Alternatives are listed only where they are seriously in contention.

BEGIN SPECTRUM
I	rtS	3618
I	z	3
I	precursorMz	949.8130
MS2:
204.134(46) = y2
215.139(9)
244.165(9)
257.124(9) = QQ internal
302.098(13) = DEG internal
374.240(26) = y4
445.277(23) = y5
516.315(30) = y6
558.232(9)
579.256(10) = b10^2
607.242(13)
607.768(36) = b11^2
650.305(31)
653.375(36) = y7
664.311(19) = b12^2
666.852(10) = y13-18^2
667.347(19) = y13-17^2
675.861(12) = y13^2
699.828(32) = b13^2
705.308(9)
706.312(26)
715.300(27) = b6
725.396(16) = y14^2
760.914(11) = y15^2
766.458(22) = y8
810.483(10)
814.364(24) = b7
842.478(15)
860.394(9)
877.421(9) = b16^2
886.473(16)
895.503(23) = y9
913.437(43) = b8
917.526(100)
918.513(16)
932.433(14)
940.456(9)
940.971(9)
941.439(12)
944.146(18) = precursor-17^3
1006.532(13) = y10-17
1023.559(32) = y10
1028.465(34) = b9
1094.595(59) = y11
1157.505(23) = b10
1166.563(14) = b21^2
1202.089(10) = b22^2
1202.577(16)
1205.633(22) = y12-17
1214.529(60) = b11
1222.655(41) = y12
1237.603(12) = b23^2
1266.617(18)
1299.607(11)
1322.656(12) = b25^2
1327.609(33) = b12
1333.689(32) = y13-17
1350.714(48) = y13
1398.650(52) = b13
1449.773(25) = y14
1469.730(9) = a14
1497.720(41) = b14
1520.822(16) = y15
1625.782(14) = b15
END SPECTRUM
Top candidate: GERQEDVVDEGLAVQQAQELHAAGIGK (confidence 0.99)
Molecular formula: C119H195N37O44
Monoisotopic mass: 2846.4159 Da
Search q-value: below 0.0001
Protein match: Annexin (Esi_0133_0048, D7FJE4)
Protein positions: 519-545
Observed mass: 2846.417 Da

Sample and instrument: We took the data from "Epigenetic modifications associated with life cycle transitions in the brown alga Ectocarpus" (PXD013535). Biological source: Ectocarpus siliculosus. Sample conditions: strain: Ec32; material: histones from isolated nuclei; extract: acid-extracted histones, SDS-PAGE gel band, protease digest. Enzyme used for proteolysis: trypsin. The instrument was Q Exactive HF-X, and the fragmentation method was HCD.